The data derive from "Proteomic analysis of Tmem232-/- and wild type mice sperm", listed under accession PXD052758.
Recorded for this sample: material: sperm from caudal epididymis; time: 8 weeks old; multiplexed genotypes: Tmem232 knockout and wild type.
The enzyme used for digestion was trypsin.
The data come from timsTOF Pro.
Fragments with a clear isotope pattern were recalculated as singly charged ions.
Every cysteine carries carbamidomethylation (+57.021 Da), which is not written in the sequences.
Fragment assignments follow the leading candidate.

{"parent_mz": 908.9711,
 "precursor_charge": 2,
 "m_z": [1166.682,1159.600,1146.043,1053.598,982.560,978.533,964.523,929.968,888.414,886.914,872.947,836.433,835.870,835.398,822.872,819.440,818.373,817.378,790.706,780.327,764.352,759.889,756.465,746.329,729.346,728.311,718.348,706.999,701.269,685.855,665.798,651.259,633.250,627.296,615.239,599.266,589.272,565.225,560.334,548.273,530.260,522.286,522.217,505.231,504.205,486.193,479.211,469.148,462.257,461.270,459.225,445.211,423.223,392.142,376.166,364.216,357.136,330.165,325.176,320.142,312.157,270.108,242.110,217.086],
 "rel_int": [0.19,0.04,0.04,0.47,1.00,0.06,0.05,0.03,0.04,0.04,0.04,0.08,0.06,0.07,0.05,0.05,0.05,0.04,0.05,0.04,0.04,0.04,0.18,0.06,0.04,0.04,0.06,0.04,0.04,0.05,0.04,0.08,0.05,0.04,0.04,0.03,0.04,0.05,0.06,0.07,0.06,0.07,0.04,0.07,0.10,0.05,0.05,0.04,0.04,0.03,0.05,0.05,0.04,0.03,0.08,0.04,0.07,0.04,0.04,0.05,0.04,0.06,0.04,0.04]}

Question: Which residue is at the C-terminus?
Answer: Lysine, written K.

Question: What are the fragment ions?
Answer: 461.270 (y4); 560.334 (y5 +V); 756.465 (y7 +PV); 982.560 (y9 +PE); 1053.598 (y10 +A); 1166.682 (y11 +L); 217.086 (b2 +DT); 522.217 (b5 +ASF); 651.259 (b6 +E); 764.352 (b7 +L); 835.398 (b8 +A); 270.108 (b3-H2O); 357.136 (b4-H2O); 504.205 (b5-H2O); 633.250 (b6-H2O); 746.329 (b7-H2O); 817.378 (b8-H2O); 423.223 (int(PEPV))

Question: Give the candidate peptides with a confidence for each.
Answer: DTASFELAPEPVVQSVK
ID confidence: 0.99
Alternatives: none

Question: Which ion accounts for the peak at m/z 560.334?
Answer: The peak at m/z 560.334 belongs to y5, i.e. the last 5 residues (VQSVK), charge 1+.

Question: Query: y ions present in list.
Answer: y4, y5, y7, y9, y10 and y11.

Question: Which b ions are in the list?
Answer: b2, b5, b6, b7 and b8.